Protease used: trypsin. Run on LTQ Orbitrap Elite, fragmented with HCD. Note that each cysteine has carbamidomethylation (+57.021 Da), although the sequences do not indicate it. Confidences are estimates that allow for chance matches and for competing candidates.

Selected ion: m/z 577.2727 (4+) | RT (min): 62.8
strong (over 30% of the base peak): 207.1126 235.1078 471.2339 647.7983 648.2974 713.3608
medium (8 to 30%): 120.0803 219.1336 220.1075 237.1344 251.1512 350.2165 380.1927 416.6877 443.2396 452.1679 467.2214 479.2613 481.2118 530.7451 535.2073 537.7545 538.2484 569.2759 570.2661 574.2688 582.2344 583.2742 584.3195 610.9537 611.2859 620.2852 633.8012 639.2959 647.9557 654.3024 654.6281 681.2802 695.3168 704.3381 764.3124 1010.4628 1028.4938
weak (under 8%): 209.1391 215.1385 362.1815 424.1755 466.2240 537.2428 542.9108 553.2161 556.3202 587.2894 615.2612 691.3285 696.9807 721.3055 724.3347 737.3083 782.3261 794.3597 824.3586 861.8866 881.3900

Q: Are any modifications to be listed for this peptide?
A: Modifications to report: none.

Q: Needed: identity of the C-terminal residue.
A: Valine, V.

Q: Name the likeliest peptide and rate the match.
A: SFVHLEPMSHELPCGHTQTV
P(correct): 0.99
Also possible: none found

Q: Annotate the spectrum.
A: 120.0803: Imm-F; 207.1126: a2; 209.1391: internal VH-CO; 219.1336: y2; 235.1078: b2; 237.1344: internal VH; 251.1512: internal HL; 350.2165: internal VHL; 362.1815: internal HLE-H2O; 380.1927: internal HLE; 443.2396: a4; 452.1679: internal PCGH; 467.2214: internal SHEL; 471.2339: b4; 479.2613: internal VHLE; 553.2161: internal PCGHT; 556.3202: a5; 574.2688: b10-H2O²⁺; 582.2344: internal PMSHE; 583.2742: b10²⁺; 584.3195: b5; 620.2852: b16³⁺; 647.7983: b11²⁺; 648.2974: b11²⁺ iso1; 681.2802: internal PCGHTQ; 691.3285: y18³⁺; 695.3168: internal PMSHEL; 704.3381: b12²⁺; 713.3608: b6; 861.8866: y15²⁺; 881.3900: y8-H2O; 1010.4628: b9-H2O; 1028.4938: b9

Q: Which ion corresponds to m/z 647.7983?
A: m/z 647.7983, ion b11²⁺, the first 11 residues (SFVHLEPMSHE), charge 2+.

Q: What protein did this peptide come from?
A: Alpha-2-macroglobulin (A2M, P01023), residues 457 to 476.

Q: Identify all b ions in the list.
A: b2, b4, b5, b6, b9, b10, b11, b12 and b16.